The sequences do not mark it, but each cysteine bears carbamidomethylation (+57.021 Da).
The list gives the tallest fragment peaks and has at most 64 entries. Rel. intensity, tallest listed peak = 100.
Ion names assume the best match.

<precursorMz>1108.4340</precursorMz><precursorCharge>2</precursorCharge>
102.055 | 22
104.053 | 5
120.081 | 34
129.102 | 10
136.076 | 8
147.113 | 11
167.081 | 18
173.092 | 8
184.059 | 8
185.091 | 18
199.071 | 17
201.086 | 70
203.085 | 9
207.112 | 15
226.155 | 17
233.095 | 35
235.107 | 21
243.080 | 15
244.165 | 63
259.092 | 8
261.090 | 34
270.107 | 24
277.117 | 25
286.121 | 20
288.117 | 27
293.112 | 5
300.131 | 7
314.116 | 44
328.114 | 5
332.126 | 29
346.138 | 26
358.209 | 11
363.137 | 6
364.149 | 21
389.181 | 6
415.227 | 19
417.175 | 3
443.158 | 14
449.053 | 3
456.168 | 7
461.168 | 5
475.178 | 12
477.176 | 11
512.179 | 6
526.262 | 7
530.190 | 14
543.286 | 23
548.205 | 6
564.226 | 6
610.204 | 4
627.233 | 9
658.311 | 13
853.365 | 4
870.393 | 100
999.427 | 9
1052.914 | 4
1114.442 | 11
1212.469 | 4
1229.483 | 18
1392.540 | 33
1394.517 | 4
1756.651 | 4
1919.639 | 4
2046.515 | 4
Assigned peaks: 102.055 = a1; 104.053 = immonium M; 120.081 = immonium F; 129.102 = y1-H2O; 136.076 = immonium Y; 147.113 = y1; 226.155 = y2-H2O; 244.165 = y2; 300.131 = internal-QGN; 328.114 = internal-PDD; 358.209 = y3; 415.227 = y4; 456.168 = internal-PDDQ; 526.262 = y5-NH3; 530.190 = b5-H2O; 543.286 = y5; 548.205 = b5; 627.233 = internal-PDDQGN; 658.311 = y6; 853.365 = y8-NH3; 870.393 = y8; 999.427 = y9; 1212.469 = y11-NH3; 1229.483 = y11; 1392.540 = y12
Matches:
1. EM[Oxidation]AEAFEYDDEPDDQGNPK (98%)
Modifications: oxidation on M2; Theoretical neutral mass: 2214.8535 Da; Matched intensity: 43%; Bond coverage: 11 of 18; Neutral mass: 2214.853 Da

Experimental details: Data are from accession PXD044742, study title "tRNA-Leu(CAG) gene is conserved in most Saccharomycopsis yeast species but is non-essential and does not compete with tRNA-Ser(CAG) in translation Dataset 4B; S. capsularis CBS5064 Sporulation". The sample material stems from Saccharomycopsis capsularis. The sample: strain: CBS 5064; material: cells; treatment: sporulation conditions; medium: YM agar; time: 24 days at 25 °C. Peptides were generated by digestion with trypsin. Instrument for these spectra: Q Exactive. The software merged each recognised isotope cluster into one peak at charge 1.